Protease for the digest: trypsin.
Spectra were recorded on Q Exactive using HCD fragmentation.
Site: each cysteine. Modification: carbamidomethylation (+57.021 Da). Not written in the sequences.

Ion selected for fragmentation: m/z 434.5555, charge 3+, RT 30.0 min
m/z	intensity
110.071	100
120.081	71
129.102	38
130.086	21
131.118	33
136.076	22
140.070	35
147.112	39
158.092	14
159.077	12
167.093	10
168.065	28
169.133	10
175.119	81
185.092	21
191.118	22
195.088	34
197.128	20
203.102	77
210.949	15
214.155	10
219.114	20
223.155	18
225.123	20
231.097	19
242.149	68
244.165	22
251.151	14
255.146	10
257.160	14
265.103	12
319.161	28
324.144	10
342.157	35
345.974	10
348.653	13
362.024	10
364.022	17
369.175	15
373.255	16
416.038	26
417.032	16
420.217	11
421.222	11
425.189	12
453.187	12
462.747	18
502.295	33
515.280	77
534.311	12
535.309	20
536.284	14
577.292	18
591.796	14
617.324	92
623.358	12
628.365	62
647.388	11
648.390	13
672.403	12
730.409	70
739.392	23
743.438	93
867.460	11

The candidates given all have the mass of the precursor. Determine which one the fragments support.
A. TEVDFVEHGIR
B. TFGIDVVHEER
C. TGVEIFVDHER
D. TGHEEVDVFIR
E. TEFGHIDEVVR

E
The b and y ions that match come to 3 for A, 1 for B, 2 for C, 2 for D and 9 for E.

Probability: 0.99
Fragment assignments:
ion	m/z
y1	175.12
y3	373.26
y4	502.30
y5	617.32
y6	730.41
y7	867.46
y8²⁺	462.75
y9²⁺	536.28
b2	231.10
y1-NH3	158.09
y2-NH3	257.16
y10-H2O²⁺	591.80
a2	203.10
internal-FGH	342.16
imm(H)	110.07
imm(F)	120.08